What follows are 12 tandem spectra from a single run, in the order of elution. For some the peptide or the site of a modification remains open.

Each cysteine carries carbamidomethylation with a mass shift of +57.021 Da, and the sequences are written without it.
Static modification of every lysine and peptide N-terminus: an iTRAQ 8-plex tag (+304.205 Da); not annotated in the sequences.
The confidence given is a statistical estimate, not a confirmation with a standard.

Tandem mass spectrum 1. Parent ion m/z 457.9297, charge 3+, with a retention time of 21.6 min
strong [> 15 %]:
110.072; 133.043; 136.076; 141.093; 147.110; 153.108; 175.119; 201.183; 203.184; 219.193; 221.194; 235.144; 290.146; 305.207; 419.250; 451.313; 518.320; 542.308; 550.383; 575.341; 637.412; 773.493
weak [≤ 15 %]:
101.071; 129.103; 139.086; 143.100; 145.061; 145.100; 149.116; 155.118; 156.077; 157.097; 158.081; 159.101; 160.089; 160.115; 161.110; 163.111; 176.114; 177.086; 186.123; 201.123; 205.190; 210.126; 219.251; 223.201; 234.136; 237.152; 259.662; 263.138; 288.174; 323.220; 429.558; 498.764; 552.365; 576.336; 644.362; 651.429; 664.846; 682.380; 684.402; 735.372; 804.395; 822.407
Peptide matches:
#1 NVGCSVK (0.99)
Elemental formula: C44[13C]14H102N16[15N]2O17S | Precursor error: -9.4 ppm | Intensity explained: 31% | Bond coverage: 6 of 6 | Neutral mass: 1370.767 Da | Residues the ladder does not order: none
Assignments:
y1	451.313
y2	550.383
y3	637.412
b1	419.250
b2	518.320
b3	575.341
b4	735.372
b5	822.407
b5-H2O	804.395
immonium C(cam)	133.043

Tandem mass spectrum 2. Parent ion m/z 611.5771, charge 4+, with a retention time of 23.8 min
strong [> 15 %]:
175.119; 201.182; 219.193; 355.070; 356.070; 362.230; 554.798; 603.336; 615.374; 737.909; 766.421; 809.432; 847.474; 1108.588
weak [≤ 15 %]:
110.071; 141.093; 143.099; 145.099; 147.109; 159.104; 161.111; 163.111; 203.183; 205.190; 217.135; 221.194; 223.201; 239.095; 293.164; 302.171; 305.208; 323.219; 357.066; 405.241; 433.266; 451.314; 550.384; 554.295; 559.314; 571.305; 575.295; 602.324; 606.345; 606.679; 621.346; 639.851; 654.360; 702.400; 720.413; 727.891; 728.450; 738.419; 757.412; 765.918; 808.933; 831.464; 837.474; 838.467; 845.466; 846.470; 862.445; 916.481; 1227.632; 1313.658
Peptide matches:
#1 QTSVPGDFPHRDHDVK (0.90)
Elemental formula: C93[13C]14H167N31[15N]2O32 | Precursor error: -3.0 ppm | Intensity explained: 16% | Bond coverage: 7 of 15 | Neutral mass: 2442.279 Da | Residues the ladder does not order: T2-S3, P5-D7, P9-D14
Assignments:
y1	451.314
y2	550.384
y8++	654.360
y9++	727.891
y12++	862.445
y12+++	575.295
b1	433.266
b3	621.346
b4	720.413
b3-H2O	603.336
b4-H2O	702.400
immonium H	110.071
whole tag	305.208

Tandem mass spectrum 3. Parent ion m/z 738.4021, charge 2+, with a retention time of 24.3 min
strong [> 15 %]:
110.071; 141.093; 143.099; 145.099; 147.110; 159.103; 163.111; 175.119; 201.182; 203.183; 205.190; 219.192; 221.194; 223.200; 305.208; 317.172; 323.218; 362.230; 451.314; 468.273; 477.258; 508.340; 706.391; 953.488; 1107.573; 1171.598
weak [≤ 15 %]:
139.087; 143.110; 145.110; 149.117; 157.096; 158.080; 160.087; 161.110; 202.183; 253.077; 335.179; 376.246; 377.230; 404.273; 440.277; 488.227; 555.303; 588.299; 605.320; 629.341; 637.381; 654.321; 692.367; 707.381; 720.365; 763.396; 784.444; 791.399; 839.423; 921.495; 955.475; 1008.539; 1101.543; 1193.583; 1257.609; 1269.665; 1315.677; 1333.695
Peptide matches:
#1 YSHFEGK (0.90)
Elemental formula: C54[13C]14H102N16[15N]2O18 | Precursor error: -9.0 ppm | Intensity explained: 17% | Bond coverage: 6 of 6 | Neutral mass: 1474.790 Da | Residues the ladder does not order: none
Assignments:
y1	451.314
y2	508.340
y3	637.381
y4	784.444
y5	921.495
y6	1008.539
b1	468.273
b2	555.303
b3	692.367
b4	839.423
a1	440.277
immonium H	110.071
whole tag	305.208

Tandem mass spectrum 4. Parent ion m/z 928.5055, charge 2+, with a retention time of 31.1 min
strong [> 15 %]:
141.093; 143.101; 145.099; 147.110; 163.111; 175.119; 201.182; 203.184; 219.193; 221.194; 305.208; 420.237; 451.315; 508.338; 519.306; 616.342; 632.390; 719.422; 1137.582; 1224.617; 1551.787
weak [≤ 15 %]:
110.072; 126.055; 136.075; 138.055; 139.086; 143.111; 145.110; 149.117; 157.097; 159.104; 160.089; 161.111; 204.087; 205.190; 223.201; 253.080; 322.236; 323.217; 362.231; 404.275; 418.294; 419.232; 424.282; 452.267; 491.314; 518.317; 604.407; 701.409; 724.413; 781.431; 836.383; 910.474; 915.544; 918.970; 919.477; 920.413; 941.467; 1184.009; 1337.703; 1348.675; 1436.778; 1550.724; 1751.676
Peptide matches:
#1 DVISPVCGTDGK (0.99)
Elemental formula: C65[13C]14H134N20[15N]2O26S | Precursor error: -0.3 ppm | Intensity explained: 37% | Bond coverage: 9 of 11 | Neutral mass: 1854.996 Da | Residues the ladder does not order: P5-V6, T9-D10
Assignments:
y1	451.315
y2	508.338
y4	724.413
y5	781.431
y6	941.467
y8	1137.582
y9	1224.617
y10	1337.703
y11	1436.778
b1	420.237
b2	519.306
b3	632.390
b4	719.422
b6	915.544
b10	1348.675
b4-H2O	701.409
a2	491.314

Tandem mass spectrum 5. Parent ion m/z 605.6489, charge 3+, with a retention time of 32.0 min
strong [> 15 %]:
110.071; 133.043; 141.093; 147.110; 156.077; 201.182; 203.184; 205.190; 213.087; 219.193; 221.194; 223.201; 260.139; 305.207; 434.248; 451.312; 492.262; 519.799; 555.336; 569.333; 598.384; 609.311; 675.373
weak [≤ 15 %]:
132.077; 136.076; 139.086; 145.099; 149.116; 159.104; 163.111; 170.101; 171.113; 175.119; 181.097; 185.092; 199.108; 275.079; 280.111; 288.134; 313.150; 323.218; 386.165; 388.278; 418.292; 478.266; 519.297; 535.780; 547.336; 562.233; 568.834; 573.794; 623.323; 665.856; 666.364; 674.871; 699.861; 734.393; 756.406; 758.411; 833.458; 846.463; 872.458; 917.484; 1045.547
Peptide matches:
#1 LEGQNHYALVTEH (0.85)
Elemental formula: C73[13C]7H123N22[15N]O25 | Precursor error: -0.9 ppm | Intensity explained: 16% | Bond coverage: 9 of 12 | Neutral mass: 1813.925 Da | Residues the ladder does not order: G3-N5, T11-E12
Assignments:
y1	156.077
y3	386.165
b1	418.292
b2	547.336
b5	846.463
b6++	492.262
b7++	573.794
b8++	609.311
b9++	665.856
immonium H	110.071
immonium Y	136.076
b9++ 13C	666.364

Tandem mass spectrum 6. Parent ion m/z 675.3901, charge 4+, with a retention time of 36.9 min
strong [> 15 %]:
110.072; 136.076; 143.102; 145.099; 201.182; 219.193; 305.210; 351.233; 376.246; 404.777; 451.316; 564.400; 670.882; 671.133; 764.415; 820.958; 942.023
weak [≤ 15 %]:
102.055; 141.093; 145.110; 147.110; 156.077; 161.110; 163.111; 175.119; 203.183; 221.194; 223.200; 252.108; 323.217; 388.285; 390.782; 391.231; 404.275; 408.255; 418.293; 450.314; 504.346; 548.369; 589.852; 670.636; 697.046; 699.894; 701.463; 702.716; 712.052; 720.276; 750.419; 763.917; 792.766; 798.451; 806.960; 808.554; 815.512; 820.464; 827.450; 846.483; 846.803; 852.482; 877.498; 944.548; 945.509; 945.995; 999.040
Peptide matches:
#1 AKPGSEYGELIENHIK as its M+1 isotope (0.99)
Elemental formula: C100[13C]21H197N30[15N]3O35 | Intensity explained: 62% | Bond coverage: 11 of 15 | Neutral mass: 2697.531 Da (M+1 peak) | Residues the ladder does not order: P3-E6, Y7-G8
Assignments:
y1	451.316
y2	564.400
y3	701.463
y3++	351.233
y4	815.512
y4++	408.255
y5	944.548
y14++	945.509
b1	376.246
b2	808.554
b2++	404.777
b6++	589.852
b8++	699.894
b9++	764.415
b10++	820.958
b11++	877.498
b12++	942.023
b13++	999.040
b14+++	712.052
precursor-H2O++++	670.636
precursor-NH3++++	670.882
internal NH	252.108
immonium E	102.055
immonium H	110.072
immonium Y	136.076
whole tag	305.210
precursor-NH3++++ 13C	671.133

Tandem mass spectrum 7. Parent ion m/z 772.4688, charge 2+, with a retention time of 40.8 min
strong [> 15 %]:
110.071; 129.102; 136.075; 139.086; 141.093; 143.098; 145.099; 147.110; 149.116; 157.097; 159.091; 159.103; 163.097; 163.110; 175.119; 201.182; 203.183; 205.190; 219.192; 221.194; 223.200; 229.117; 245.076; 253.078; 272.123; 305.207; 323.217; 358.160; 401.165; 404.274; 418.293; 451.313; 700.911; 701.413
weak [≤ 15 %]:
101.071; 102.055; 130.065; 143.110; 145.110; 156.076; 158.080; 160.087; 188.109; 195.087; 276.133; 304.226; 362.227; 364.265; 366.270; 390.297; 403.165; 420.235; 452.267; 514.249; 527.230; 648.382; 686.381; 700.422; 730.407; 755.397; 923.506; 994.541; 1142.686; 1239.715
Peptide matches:
#1 LTEFQAVK (0.60)
Neutral mass: 1542.923 Da
Assignments:
y1	451.313
b1	418.293
b3	648.382
b5	923.506
b6	994.541
a1	390.297
immonium Q	101.071
immonium E	102.055
whole tag	305.207

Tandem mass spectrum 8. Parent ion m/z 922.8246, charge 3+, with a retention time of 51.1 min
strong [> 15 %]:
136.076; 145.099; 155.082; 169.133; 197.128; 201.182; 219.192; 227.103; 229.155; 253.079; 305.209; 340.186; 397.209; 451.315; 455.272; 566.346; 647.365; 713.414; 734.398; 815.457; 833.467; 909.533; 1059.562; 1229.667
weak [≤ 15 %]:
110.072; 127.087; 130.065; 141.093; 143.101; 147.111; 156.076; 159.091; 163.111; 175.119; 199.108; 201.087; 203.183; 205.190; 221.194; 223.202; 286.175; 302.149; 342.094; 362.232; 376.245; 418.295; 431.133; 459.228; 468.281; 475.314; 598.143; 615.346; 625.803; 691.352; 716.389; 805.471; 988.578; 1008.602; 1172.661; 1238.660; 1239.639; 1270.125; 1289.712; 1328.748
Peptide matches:
#1 GLGN(deam)SVPELGVAEN(deam)DVPVFDK (0.95)
Elemental formula: C109[13C]14H196N28[15N]2O41 | Precursor error: -2.3 ppm | Intensity explained: 57% | Bond coverage: 15 of 20 | Neutral mass: 2765.452 Da | Residues the ladder does not order: G3-N4, P7-E8, A12-E13, N14-D15, P17-V18
Assignments:
y1	451.315
y2	566.346
y3	713.414
y5	909.533
y5++	455.272
y6	1008.602
y8	1238.660
b1	362.232
b2	475.314
b4	647.365
b5	734.398
b6	833.467
b8	1059.562
b9	1172.661
b10	1229.667
b11	1328.748
b5-H2O	716.389
b6-H2O	815.457
a6	805.471
internal VP-CO	169.133
internal VP	197.128
internal PE-CO	199.108
internal AE	201.087
internal PE	227.103
internal PEL	340.186
internal PELG	397.209

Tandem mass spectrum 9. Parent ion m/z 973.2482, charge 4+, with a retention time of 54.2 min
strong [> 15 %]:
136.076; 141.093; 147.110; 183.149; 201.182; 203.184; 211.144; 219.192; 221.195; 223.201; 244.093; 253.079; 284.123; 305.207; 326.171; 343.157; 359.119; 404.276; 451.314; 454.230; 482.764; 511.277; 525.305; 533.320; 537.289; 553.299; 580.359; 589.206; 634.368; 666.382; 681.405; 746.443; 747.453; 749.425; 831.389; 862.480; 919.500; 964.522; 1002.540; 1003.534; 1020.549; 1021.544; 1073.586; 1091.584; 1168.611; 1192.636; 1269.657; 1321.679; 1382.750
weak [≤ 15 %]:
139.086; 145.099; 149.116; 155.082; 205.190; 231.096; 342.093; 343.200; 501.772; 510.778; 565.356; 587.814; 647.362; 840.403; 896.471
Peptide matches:
#1 VETIDGTATEDQDYIPINQVITFGPGETEK as its M+1 isotope (0.55)
#2 VETIDGTATEDQDYIPIN(deam)QVITFGPGETEK (0.35)
#3 VETIDGTATEDQDYIPINQ(deam)VITFGPGETEK (0.05)
The 1 Da shift has two readings: isotope or deamidation.
Neutral mass: 3888.964 Da (M+1 peak)
Assignments under the best match:
y1	451.314
y2	580.359
y3	681.405
y6	964.522
y6++	482.764
y7	1021.544
y7++	511.277
y8	1168.611
y9	1269.657
y10	1382.750
b1	404.276
b2	533.320
b3	634.368
b4	747.453
b5	862.480
b6	919.500
b7	1020.549
b8	1091.584
b9	1192.636
b10	1321.679
y7-H2O	1003.534
b7-H2O	1002.540
internal GP	155.082
internal IP-CO	183.149
internal IP	211.144
internal ET	231.096
internal DQ	244.093
internal PGE	284.123
internal DQD	359.119
immonium Y	136.076

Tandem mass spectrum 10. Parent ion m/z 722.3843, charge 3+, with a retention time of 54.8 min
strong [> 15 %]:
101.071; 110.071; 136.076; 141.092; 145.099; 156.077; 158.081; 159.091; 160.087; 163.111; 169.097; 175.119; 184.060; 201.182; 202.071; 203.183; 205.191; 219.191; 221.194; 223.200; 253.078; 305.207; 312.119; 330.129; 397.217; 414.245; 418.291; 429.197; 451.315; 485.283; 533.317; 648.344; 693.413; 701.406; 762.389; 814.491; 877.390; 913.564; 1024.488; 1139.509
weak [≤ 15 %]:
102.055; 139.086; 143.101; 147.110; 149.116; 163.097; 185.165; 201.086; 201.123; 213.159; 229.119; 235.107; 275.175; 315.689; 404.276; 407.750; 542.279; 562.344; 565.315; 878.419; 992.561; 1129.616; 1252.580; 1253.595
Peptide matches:
#1 LDPALVIDFDNYAPAAR (0.99)
Elemental formula: C92[13C]7H153N24[15N]O29 | Precursor error: -7.4 ppm | Intensity explained: 38% | Bond coverage: 12 of 16 | Neutral mass: 2164.131 Da | Residues the ladder does not order: P3-A4, F9-D10, P14-A16
Assignments:
y1	175.119
y4	414.245
y5	485.283
y6	648.344
y7	762.389
y9	1024.488
y10	1139.509
y11	1252.580
b1	418.291
b2	533.317
b4	701.406
b5	814.491
b6	913.564
y4-NH3	397.217
immonium Y	136.076

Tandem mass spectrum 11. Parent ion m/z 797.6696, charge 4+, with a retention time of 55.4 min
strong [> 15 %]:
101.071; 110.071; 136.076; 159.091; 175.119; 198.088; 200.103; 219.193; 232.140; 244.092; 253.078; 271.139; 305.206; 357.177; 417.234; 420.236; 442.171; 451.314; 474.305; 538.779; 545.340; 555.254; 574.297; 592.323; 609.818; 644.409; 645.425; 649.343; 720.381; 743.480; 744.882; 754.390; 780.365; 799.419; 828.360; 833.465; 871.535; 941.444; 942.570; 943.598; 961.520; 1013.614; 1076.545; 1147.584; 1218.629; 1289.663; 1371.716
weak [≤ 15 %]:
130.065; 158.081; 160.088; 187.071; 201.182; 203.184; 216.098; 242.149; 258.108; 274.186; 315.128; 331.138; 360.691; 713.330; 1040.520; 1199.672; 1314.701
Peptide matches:
#1 DTAGALQDAAAQAGSALGN(deam)GEAAQVVASLVR (0.90)
Elemental formula: C126[13C]7H223N40[15N]O49 | Precursor error: +2.2 ppm | Intensity explained: 54% | Bond coverage: 22 of 30 | Neutral mass: 3186.649 Da | Residues the ladder does not order: T2-A3, Q12-L17, G20-E21, S28-L29
Assignments:
y1	175.119
y2	274.186
y4	474.305
y5	545.340
y6	644.409
y7	743.480
y8	871.535
y9	942.570
y10	1013.614
y12	1199.672
y13	1314.701
y14	1371.716
b1	420.236
b3	592.323
b4	649.343
b5	720.381
b6	833.465
b7	961.520
b8	1076.545
b9	1147.584
b10	1218.629
b11	1289.663
internal DA	187.071
internal AGS-H2O	198.088
internal AQ	200.103
internal AGS	216.098
internal LQ	242.149
internal QD	244.092
internal DAA	258.108
internal AAQ	271.139
internal QDA	315.128
internal LQD	357.177
immonium Q	101.071

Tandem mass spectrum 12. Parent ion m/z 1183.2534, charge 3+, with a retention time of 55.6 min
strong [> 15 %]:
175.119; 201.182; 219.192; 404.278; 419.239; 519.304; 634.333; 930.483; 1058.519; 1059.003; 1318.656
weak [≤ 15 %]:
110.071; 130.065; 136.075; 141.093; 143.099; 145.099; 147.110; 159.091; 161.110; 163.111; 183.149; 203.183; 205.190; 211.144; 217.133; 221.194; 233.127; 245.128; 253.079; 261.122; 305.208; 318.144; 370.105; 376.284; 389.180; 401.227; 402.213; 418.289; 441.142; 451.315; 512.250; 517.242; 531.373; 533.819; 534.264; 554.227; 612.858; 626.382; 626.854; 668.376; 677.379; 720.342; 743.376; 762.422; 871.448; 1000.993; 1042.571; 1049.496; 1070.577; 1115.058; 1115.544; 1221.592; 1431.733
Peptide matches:
#1 VDDKWTWSDSGDDLPYGAPLWDPFR as its M+1 isotope (0.99)
Elemental formula: C150[13C]14H232N38[15N]2O48 | Intensity explained: 63% | Bond coverage: 16 of 24 | Neutral mass: 3546.738 Da (M+1 peak) | Residues the ladder does not order: W7-D9, S10-D12, Y16-A18, P19-L20, P23-F24
Assignments:
y1	175.119
y3	419.239
y4	534.264
y5	720.342
y7	930.483
y10	1221.592
y11	1318.656
y12	1431.733
b1	404.278
b2	519.304
b3	634.333
b4++	533.819
b5++	626.854
b6++	677.379
b9++	871.448
b12++	1000.993
b13++	1058.519
b14++	1115.058
y3-H2O	401.227
y3-NH3	402.213
y4-NH3	517.242
b6-H2O++	668.376
b13-H2O++	1049.496
a1	376.284
internal LP-CO	183.149
internal LP	211.144
internal PF-CO	217.133
internal PY-CO	233.127
internal PF	245.128
internal PY	261.122
internal PYG	318.144
internal PYGA	389.180
internal PLWD	512.250
immonium Y	136.075
immonium W	159.091

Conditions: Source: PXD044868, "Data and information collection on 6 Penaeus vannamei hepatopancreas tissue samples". Sample source (organism): Penaeus vannamei. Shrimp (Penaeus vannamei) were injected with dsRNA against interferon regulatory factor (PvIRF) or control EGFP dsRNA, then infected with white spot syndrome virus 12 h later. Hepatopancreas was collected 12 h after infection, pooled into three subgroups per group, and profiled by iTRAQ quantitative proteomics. The sample was digested using trypsin. For these measurements the instrument was Q Exactive HF.